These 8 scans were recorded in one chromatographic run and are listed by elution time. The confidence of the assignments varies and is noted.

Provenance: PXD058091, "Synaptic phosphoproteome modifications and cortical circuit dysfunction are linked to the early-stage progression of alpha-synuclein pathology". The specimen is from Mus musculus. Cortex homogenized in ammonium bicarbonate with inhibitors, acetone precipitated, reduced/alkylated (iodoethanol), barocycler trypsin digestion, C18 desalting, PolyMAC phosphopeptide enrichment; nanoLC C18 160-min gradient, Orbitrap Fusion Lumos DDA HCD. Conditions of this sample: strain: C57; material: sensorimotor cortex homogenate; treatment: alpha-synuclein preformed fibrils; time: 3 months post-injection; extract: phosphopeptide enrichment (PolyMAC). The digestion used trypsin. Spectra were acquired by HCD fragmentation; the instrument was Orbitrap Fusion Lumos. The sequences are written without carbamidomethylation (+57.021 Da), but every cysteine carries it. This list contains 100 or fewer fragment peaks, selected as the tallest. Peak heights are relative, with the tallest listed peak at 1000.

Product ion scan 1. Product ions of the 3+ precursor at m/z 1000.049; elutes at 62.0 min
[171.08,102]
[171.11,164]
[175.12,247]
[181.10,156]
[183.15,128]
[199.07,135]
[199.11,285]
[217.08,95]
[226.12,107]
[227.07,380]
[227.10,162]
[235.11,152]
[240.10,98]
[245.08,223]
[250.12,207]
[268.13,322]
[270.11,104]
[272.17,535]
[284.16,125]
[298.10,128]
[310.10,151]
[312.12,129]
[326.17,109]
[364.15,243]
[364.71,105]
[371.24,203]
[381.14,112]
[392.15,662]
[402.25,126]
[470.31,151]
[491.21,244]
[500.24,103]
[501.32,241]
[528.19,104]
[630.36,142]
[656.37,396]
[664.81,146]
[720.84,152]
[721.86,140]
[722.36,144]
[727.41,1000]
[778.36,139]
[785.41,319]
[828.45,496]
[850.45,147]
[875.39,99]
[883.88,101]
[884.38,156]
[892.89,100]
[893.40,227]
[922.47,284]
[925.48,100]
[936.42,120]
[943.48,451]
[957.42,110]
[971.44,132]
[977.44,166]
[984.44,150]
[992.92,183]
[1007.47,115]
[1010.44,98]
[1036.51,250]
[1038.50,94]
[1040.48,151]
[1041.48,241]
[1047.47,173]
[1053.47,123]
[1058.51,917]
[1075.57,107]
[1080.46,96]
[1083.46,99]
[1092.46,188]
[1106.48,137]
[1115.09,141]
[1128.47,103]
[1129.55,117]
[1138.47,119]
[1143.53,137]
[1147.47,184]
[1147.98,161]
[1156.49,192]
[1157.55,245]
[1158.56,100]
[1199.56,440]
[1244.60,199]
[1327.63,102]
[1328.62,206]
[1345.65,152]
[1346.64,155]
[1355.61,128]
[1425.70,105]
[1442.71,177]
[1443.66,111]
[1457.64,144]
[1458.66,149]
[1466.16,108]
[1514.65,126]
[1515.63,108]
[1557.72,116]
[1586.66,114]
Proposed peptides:
#1 (+42.01)-SDFVES(+79.97)EAEES(+79.97)EEEYNHEGEVVPR | 99%
Marked peaks: 392.15 b3, 272.17 y2, 1199.56 y10, 656.37 y6, 227.07 b2-H2O, 785.41 y7, 922.47 y8, 1036.51 y9, 175.12 y1, 491.21 b4, 364.15 a3, 245.08 b2, 1328.62 y11, 371.24 y3, 992.92 y17-H3PO4^2, 470.31 y4, 1458.66 y12 iso1, 664.81 y11^2, 1457.64 y12, 957.42 y16-H3PO4^2, 892.89 y15-H3PO4^2, 217.08 a2

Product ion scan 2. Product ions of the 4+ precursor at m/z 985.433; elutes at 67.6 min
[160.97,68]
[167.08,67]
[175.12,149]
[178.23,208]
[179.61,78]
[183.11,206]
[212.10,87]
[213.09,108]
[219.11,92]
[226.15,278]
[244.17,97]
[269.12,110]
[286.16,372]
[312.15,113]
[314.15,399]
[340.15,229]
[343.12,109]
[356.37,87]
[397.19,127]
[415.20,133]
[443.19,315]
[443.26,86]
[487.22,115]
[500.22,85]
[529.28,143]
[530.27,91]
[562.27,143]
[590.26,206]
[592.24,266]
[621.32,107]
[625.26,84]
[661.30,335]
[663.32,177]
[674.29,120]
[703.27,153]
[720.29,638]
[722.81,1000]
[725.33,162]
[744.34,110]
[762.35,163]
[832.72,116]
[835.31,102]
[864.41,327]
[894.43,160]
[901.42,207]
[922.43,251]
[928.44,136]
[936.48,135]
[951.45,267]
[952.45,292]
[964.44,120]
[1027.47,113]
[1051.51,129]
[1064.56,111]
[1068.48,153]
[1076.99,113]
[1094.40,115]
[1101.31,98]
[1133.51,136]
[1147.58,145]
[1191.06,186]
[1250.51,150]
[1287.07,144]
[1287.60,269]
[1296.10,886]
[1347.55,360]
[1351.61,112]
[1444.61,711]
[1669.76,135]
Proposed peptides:
#1 MS(+79.97)LEFATGDSTQPNGGLSHTGTPKPPGVQMDQPCCR | 85%
Marked peaks: 722.81 y12^2, 1296.10 y24^2, 1444.61 y12, 720.29 y5, 314.15 b3-H3PO4, 1347.55 y11, 661.30 b6-H3PO4, 864.41 y24^3, 443.19 b4-H3PO4, 226.15 int PK, 1287.60 y24-NH3^2, 592.24 y4, 590.26 b5-H3PO4, 762.35 b7-H3PO4, 703.27 y5-NH3, 1068.48 y19-NH3^2, 1250.51 y10, 175.12 y1, 1287.07 y24-H2O^2, 1133.51 y32^3, 1669.76 y14, 674.29 y11^2, 1094.40 y8, 1076.99 y19^2, 1351.61 y25-NH3^2, 269.12 int PNG, 835.31 y6, 219.11 int FA, 212.10 int PN

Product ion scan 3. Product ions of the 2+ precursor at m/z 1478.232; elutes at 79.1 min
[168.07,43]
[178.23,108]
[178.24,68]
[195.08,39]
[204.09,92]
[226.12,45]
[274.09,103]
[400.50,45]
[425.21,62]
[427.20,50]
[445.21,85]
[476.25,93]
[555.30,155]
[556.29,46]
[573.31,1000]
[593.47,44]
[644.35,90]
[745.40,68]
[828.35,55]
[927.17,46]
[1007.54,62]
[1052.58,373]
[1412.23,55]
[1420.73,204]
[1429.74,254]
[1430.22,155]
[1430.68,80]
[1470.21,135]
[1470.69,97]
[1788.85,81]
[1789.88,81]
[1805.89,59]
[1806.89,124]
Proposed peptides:
#1 QELANSSDVTLPDRPLS(+79.97)PPLTAPPTMK | 50%
Marked peaks: 573.31 y5, 1052.58 y10, 1429.74 y13, 555.30 y5-H2O, 1806.89 b17-H3PO4 iso1, 476.25 y4, 644.35 y6, 745.40 y7, 425.21 b4-NH3, 1805.89 b17-H3PO4, 828.35 b8-NH3, 427.20 int PPTM, 556.29 y5-NH3

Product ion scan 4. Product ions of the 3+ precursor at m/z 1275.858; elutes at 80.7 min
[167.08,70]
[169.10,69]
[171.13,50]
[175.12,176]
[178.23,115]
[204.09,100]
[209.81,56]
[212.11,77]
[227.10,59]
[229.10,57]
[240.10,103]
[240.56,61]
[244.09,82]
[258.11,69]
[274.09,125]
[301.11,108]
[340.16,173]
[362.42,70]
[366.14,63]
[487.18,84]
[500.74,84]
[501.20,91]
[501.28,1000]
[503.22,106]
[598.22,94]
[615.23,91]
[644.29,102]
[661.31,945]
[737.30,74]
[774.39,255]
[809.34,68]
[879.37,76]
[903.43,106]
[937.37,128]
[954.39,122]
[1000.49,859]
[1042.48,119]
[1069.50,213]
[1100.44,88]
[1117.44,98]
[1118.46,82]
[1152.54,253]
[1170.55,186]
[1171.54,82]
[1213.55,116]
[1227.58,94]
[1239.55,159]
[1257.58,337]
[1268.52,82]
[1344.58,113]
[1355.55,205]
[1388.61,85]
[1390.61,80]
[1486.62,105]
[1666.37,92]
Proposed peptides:
#1 GAEQDNPNQYSWGENYAASSGLMSTS(+79.97)PELCPTQR | 90%
Marked peaks: 501.28 y4, 661.31 y5, 1000.49 y8, 1257.58 y11-H3PO4, 774.39 y6, 1069.50 y9-H3PO4, 1355.55 y11, 1170.55 y10-H3PO4, 175.12 y1, 340.16 int PNQ, 937.37 b9-NH3, 954.39 b9, 301.11 int GEN, 503.22 int PNQY, 903.43 y7, 1486.62 y12, 240.10 b3-H2O, 644.29 y5-NH3, 1117.44 b10, 598.22 b6-NH3, 615.23 b6, 501.20 b5, 1100.44 b10-NH3, 1388.61 y12-H3PO4, 500.74 y8^2, 244.09 int QD, 1268.52 y10, 258.11 b3, 227.10 int PE

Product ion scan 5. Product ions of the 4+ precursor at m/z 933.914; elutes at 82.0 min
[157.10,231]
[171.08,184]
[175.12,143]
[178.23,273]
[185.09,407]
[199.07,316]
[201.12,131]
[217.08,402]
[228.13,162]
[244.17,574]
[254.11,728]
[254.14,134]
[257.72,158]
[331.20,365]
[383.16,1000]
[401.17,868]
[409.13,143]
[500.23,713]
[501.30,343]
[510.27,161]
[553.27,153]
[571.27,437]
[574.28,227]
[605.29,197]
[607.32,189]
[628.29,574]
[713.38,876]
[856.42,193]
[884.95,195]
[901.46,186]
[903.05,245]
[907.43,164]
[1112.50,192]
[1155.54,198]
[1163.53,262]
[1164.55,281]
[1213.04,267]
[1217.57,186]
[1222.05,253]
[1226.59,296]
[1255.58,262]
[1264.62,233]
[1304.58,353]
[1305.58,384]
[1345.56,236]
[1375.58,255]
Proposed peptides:
#1 (+42.01)-AASEVAGLGAGTPS(+79.97)PSESSALCASKSDES(+79.97)LPDGLSPK | 25%
#2 (+42.01)-AASEVAGLGAGTPS(+79.97)PSESSALCASKS(+79.97)DESLPDGLSPK | 10%
#3 (+42.01)-AASEVAGLGAGTPSPS(+79.97)ESSALCASKSDES(+79.97)LPDGLSPK | 5%
#4 (+42.01)-AASEVAGLGAGTPSPSES(+79.97)SALCASKSDES(+79.97)LPDGLSPK | 5%
These differ only in where the modification sits.
Marked peaks for the leading candidate: 383.16 b4-H2O, 713.38 y7, 401.17 b4, 254.11 b3-H2O, 500.23 b5, 628.29 b7, 244.17 y2, 571.27 b6, 185.09 b2, 217.08 int SE, 331.20 y3, 1304.58 y25-H3PO4^2, 501.30 y5, 199.07 int SE-H2O, 1226.59 y12-H3PO4, 1213.04 y23-NH3^2, 157.10 a2, 228.13 int VAG, 553.27 b6-H2O, 201.12 int LS

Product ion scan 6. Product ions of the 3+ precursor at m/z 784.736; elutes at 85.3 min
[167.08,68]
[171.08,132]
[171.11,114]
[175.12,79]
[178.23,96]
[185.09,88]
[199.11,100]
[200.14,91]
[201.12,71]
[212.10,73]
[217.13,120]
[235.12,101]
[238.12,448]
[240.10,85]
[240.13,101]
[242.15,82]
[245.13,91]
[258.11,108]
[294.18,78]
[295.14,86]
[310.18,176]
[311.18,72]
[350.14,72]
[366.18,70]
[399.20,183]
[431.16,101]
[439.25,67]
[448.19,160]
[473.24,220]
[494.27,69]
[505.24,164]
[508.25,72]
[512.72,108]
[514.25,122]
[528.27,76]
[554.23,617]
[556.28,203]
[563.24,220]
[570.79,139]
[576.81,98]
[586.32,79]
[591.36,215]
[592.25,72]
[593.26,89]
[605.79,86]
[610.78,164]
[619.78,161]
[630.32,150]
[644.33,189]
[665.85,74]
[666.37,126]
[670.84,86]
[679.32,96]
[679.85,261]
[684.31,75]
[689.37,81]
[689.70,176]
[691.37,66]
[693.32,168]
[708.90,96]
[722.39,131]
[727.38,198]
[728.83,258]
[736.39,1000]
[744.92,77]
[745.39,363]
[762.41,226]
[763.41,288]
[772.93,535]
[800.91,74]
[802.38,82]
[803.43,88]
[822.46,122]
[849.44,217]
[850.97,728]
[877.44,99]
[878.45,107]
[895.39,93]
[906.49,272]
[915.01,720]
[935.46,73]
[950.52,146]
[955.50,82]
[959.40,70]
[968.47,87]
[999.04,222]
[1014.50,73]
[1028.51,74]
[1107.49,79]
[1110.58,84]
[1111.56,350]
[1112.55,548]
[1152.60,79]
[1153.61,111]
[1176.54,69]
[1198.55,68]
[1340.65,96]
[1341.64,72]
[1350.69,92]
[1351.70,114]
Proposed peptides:
#1 TS(+79.97)SPAQGVGASVSALRPDLGFVR | 40%
#2 TSS(+79.97)PAQGVGASVSALRPDLGFVR | 30%
#3 T(+79.97)SSPAQGVGASVSALRPDLGFVR | 20%
These differ only in where the modification sits.
Marked peaks for the leading candidate: 850.97 y17^2, 915.01 y18^2, 772.93 y15^2, 906.49 y18-NH3^2, 999.04 y20^2, 591.36 y5, 950.52 y19^2, 171.08 b2-H3PO4, 666.37 y20^3, 822.46 y16^2, 258.11 b3-H3PO4, 708.90 y13^2, 803.43 y7, 689.37 y6-NH3, 175.12 y1

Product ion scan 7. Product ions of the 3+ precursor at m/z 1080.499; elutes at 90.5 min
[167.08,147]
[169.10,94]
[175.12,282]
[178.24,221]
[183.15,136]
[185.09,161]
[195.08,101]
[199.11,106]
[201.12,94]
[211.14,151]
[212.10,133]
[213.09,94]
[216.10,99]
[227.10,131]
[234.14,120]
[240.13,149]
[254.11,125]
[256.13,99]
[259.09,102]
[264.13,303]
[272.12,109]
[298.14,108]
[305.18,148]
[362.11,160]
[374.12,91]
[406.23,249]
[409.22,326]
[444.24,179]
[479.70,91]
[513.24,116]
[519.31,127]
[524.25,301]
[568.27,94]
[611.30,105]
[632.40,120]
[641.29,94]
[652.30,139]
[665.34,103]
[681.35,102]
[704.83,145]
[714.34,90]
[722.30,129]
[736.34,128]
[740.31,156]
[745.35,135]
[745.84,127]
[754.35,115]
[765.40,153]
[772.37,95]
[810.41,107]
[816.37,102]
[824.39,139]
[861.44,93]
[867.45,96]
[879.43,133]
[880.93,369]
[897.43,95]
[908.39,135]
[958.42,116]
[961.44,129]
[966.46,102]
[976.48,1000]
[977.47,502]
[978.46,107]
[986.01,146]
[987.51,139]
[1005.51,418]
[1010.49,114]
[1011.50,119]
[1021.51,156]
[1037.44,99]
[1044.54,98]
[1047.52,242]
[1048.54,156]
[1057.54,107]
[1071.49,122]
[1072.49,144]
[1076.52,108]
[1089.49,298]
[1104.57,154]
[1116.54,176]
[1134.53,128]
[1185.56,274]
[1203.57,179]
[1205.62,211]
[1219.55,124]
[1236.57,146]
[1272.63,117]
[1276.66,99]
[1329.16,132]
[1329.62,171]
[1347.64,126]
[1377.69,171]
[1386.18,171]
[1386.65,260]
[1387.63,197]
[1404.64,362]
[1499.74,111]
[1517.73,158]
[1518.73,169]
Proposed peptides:
#1 QSGLGSQCTGLFSTTVLGGSSS(+79.97)APNLQDYAR | 85%
#2 QSGLGSQCTGLFSTTVLGGSS(+79.97)SAPNLQDYAR | 10%
These differ only in where the modification sits.
Marked peaks for the leading candidate: 976.48 y8, 1404.64 y14-H3PO4, 409.22 y3, 524.25 y4, 1089.49 b11, 175.12 y1, 1047.52 y9, 1203.57 y11-H3PO4, 1116.54 y10-H3PO4, 1518.73 y15-H3PO4 iso1, 1517.73 y15-H3PO4, 1236.57 b12, 1072.49 b11-H2O iso1, 652.30 y5, 879.43 y7, 1347.64 y13-H3PO4, 254.11 y4-NH3^2, 1219.55 b12-NH3, 1071.49 b11-H2O, 513.24 b6-NH3, 216.10 b2, 641.29 b7-NH3

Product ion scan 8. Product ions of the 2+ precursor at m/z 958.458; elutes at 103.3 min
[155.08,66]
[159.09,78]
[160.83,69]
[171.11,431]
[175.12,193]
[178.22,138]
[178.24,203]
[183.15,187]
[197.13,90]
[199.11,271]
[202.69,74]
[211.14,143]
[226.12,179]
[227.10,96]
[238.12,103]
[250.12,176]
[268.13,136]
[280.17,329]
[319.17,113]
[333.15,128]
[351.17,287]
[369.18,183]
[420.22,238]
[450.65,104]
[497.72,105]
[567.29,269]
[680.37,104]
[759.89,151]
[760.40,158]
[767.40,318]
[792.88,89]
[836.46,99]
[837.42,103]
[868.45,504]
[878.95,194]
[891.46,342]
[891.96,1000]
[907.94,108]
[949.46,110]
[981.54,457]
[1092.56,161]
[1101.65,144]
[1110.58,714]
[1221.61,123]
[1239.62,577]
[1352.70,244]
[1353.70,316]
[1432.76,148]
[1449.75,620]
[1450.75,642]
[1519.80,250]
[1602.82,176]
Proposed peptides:
#1 TPTS(+79.97)PLEELTSLFTSGR | 95%
Marked peaks: 1110.58 y10, 1450.75 y13 iso1, 1449.75 y13, 1239.62 y11, 868.45 y8, 981.54 y9, 171.11 a2, 767.40 y7, 1353.70 y12 iso1, 199.11 b2, 567.29 y5, 1352.70 y12, 420.22 y4, 175.12 y1, 183.15 int PL-CO, 369.18 b4-H3PO4, 1092.56 y10-H2O, 760.40 y14-H3PO4^2 iso1, 759.89 y14-H3PO4^2, 211.14 int PL, 1221.61 y11-H2O, 319.17 y3, 907.94 y16^2, 680.37 y6